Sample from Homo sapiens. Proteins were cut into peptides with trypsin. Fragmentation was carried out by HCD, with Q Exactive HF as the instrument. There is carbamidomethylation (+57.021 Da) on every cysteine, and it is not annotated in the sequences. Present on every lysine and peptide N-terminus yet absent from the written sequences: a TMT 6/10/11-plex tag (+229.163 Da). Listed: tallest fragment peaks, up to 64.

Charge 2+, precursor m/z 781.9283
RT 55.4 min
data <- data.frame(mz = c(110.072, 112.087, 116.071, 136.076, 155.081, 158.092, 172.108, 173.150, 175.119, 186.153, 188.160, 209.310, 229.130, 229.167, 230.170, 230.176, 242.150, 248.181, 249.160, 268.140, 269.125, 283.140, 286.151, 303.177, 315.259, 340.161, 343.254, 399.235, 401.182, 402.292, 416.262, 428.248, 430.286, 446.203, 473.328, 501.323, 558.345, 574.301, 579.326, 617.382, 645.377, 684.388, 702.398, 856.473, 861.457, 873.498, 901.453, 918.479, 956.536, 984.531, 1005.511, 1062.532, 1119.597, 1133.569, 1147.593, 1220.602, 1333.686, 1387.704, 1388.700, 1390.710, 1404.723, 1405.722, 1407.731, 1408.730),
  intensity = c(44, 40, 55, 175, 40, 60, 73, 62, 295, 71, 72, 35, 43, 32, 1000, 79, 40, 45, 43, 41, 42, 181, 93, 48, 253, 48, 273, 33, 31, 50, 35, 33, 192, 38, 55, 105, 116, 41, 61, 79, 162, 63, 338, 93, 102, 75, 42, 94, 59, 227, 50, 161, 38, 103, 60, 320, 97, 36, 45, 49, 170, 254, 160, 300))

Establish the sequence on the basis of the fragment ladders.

The neutral mass of the precursor (m/z 781.9283, 2+) is 1561.842 Da.

y ions in order from the C-terminus, measured from water plus a proton (19.018):
y1 175.119: +156.101 = R
y2 303.177: +128.058 = Q
y3 416.262: +113.085 = L/I
y4 579.326: +163.064 = Y
y(n) 861.457: +282.131 = residues left unassigned
y(n) 918.479: +57.022 = G
y(n) 1005.511: +87.032 = S
y(n) 1062.532: +57.021 = G
y(n) 1133.569: +71.037 = A
y(n) 1220.602: +87.033 = S
Going from the last y ion to the whole peptide (MH+): 342.25 = L/I with the terminal +229.16

b series, N-terminal residue first, counted from a proton (1.007):
b1 343.254: +342.247 = L/I with the terminal +229.16
b2 430.286: +87.032 = S
b3 501.323: +71.037 = A
b4 558.345: +57.022 = G
b5 645.377: +87.032 = S
b6 702.398: +57.021 = G
b8 856.473: +154.075 = a gap that could be G + P
b9 984.531: +128.058 = Q
b10 1147.593: +163.062 = Y
Last b ion to MH+ minus water: 397.25 = residues left unassigned

These singly charged ions give only part of the sequence: LSAGSG<154.075>QYLQR. Each L may be isoleucine.

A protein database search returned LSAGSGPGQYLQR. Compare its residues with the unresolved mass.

Gap 154.075 -> PG (154.074)
Its calculated mass is 1561.842 Da, and the precursor gives 1561.842.

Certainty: 0.99
Fragment annotation: 112.087 -> immonium R-NH3; 136.076 -> immonium Y; 155.081 -> GP internal; 158.092 -> y1-NH3; 175.119 -> y1; 230.170 -> tag ion; 242.150 -> LQ internal; 283.140 -> PGQ internal; 286.151 -> y2-NH3; 303.177 -> y2; 315.259 -> a1; 340.161 -> GPGQ internal; 343.254 -> b1; 399.235 -> y3-NH3; 402.292 -> a2; 416.262 -> y3; 430.286 -> b2; 446.203 -> PGQY internal; 473.328 -> a3; 501.323 -> b3; 558.345 -> b4; 579.326 -> y4; 617.382 -> a5; 645.377 -> b5; 684.388 -> b6-H2O; 702.398 -> b6; 856.473 -> b8; 861.457 -> y7; 901.453 -> y8-NH3; 918.479 -> y8; 956.536 -> a9; 984.531 -> b9; 1005.511 -> y9; 1062.532 -> y10; 1119.597 -> a10; 1133.569 -> y11; 1147.593 -> b10; 1220.602 -> y12